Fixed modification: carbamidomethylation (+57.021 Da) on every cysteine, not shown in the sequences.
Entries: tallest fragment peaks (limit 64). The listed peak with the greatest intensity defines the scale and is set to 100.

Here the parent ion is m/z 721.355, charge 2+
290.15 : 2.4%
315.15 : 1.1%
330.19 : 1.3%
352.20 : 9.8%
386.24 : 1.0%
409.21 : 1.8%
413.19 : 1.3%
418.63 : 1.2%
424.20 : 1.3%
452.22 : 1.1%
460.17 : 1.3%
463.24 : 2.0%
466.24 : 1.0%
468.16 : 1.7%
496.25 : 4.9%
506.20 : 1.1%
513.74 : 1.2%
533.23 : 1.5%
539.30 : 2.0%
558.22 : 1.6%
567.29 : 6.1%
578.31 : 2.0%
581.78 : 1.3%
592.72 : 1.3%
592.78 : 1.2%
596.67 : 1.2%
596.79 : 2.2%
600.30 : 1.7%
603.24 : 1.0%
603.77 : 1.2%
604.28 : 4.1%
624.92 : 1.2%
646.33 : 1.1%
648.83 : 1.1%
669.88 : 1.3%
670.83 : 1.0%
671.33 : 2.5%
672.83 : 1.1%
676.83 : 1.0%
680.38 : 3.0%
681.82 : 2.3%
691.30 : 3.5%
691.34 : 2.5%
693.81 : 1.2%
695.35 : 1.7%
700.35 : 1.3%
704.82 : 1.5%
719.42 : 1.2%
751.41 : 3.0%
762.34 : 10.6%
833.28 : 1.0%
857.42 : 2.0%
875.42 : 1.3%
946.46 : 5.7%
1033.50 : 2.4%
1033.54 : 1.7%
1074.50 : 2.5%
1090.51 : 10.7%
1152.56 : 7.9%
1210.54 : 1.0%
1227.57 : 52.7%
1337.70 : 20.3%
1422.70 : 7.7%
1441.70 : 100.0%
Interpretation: TLHGSAIASANEDR, 0.99
Modified residues: none | Chemical formula: C58H96N20O23 | Calculated monoisotopic mass: 1440.6957 Da | Backbone bonds with an ion: 11 of 13 | Source protein: Cell division protein FtsA (ftsA, A0A0H3C9K0) | Taxon: Caulobacter vibrioides | Measured neutral mass: 1440.695 Da | Order taken from the database: N11-E12, D13-R14
Ion assignments:
* 1441.70 = precursor
* 1227.57 = y12
* 1090.51 = y11
* 762.34 = y7
* 352.20 = b3
* 1152.56 = b12
* 567.29 = b6
* 946.46 = y9
* 496.25 = b5
* 604.28 = y5
* 691.30 = y6
* 680.38 = b7
* 751.41 = b8
* 290.15 = y2
* 1033.50 = y10
* 539.30 = a6
* 857.42 = y8-H2O
* 409.21 = b4
* 533.23 = y4
* 875.42 = y8
* 670.83 = y13^2
* 1210.54 = y12-NH3

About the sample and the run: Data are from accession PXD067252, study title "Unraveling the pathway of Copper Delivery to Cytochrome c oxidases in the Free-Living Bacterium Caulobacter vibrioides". The sample was obtained from Caulobacter vibrioides NA1000. The sample: strain: NA1000; material: whole cells. Enzyme used for proteolysis: trypsin. Which instrument? timsTOF Pro.